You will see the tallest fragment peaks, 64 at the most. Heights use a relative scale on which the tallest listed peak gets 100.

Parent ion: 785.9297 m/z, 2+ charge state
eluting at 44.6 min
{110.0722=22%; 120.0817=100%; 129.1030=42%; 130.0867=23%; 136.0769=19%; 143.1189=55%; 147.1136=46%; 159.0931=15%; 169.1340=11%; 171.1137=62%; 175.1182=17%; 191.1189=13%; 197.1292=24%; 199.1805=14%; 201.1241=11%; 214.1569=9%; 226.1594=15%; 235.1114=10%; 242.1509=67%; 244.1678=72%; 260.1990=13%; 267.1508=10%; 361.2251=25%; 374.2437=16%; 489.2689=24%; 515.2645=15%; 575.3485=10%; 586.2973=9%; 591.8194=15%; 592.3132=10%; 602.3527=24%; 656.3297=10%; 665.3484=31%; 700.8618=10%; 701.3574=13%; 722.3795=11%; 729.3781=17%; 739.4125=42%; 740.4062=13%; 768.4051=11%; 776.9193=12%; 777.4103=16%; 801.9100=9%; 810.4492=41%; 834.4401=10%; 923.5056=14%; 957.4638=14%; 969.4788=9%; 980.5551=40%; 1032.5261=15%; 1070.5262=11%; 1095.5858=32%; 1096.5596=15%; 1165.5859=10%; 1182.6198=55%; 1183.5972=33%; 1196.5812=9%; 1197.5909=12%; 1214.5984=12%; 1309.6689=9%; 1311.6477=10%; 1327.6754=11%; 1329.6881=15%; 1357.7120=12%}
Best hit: AK[Methyl]WDAWNALGSLPK (0.85)
Modifications: methylation on K2; Chemical formula: C74H111N19O19; Theoretical neutral mass: 1569.8304 Da; Error: +9.2 ppm; Matched intensity: 32%; Taxon: Homo sapiens; Observed mass: 1569.845 Da
Peak identities: y1 147.1136, y2 244.1678, y12 1357.7120, b2 214.1569, b4 515.2645, b5 586.2973, b8 957.4638, b9 1070.5262, b11 1214.5984, b12 1327.6754, y1-H2O 129.1030, y1-NH3 130.0867, b2-NH3 197.1292, b11-H2O 1196.5812, b11-NH3 1197.5909, b12-H2O 1309.6689, prec-H2O^2+ 776.9193, prec-NH3^2+ 777.4103, internal ALG 242.1509, imm(W) 159.0931

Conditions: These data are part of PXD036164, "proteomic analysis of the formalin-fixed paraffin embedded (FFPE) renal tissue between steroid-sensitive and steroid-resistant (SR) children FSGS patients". This sample is of Homo sapiens origin. Digestion enzyme: trypsin. The instrument was Q Exactive HF, and the fragmentation method was HCD.